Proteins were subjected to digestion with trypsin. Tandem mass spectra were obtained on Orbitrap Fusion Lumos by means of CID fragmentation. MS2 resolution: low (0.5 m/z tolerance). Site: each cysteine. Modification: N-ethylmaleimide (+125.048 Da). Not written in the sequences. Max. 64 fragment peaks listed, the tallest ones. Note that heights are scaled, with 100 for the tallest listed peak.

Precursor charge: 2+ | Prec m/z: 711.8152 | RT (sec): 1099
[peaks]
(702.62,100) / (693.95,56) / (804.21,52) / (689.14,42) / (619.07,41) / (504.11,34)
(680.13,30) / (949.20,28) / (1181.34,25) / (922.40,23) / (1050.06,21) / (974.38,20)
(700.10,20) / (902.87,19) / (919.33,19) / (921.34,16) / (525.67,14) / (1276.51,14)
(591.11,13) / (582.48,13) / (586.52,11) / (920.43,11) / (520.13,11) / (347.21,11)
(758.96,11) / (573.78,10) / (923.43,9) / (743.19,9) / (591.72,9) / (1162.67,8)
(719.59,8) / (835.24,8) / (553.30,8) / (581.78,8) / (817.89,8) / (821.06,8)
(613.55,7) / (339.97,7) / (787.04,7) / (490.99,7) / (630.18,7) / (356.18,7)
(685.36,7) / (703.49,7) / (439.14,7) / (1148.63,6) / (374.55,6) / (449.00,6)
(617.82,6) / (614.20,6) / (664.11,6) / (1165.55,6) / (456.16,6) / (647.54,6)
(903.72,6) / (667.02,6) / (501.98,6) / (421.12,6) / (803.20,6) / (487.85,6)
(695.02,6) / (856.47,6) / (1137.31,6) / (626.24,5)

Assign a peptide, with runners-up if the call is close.
QIMTNESDPEMK (very high)

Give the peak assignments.
y4 (504.11) | y5 +D (619.07) | y7 +ES (835.24) | y8 +N (949.20) | y9²⁺ +T (525.67) | y10 +M (1181.34) | y10²⁺ (591.11) | b7 (804.21) | b8 +D (919.33) | b3-NH3 (356.18) | b4-H2O (456.16) | b6-NH3 (700.10) | y6-NH3 or a6 (689.14) | b11 or y11-H2O (1276.51) | precursor-H2O²⁺ (702.62) | b8 isotope (920.43)

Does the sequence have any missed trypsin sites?
Zero missed sites.

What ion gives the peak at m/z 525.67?
mz=525.67; ion=y9²⁺; description=the last 9 residues (TNESDPEMK), charge 2+